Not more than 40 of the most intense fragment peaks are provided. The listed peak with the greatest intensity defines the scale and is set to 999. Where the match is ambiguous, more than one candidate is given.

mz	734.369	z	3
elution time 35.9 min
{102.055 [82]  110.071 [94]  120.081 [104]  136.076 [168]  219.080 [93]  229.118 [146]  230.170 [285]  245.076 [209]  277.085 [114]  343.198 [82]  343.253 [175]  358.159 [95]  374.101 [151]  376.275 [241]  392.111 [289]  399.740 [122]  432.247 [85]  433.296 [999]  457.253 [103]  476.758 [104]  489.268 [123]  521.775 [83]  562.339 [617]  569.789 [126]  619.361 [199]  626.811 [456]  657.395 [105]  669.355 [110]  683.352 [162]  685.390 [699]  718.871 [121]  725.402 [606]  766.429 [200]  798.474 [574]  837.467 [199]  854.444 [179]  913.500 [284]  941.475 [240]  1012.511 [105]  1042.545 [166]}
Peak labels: 102.055 Imm-E, 136.076 Imm-Y, 219.080 internal M(ox)A, 229.118 internal ID, 230.170 tag ion, 245.076 internal DE, 277.085 internal EM(ox), 358.159 internal IDE, 374.101 internal DEM(ox)-H2O, 376.275 y1, 392.111 internal DEM(ox), 432.247 b2, 433.296 y2, 489.268 b3, 562.339 y3, 657.395 a5, 685.390 b5, 725.402 y4, 798.474 b6, 854.444 y5, 913.500 b7, 941.475 y6, 1012.511 y7, 1042.545 b8
Candidate peptides:
  (tmt)-AMGPVIDEM(ox)ASEYEGK(tmt) | 99%
Formula: C89[13C]8H155N19[15N]2O32S2 | Theoretical neutral mass: 2200.0798 Da | Share of listed intensity explained: 73% | Bonds covered: 13 of 15 | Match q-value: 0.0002 | Protein match: Thioredoxin (trxA, A0A6P1ZII2) | Protein's organism: Oceanidesulfovibrio marinus | Observed mass: 2200.085 Da

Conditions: The sample material stems from Oceanidesulfovibrio marinus. Sample details: run type: fraction series; strain: CS1; material: cells. Protein digestion was performed with trypsin. Fragmentation: HCD; instrument: Q Exactive Plus.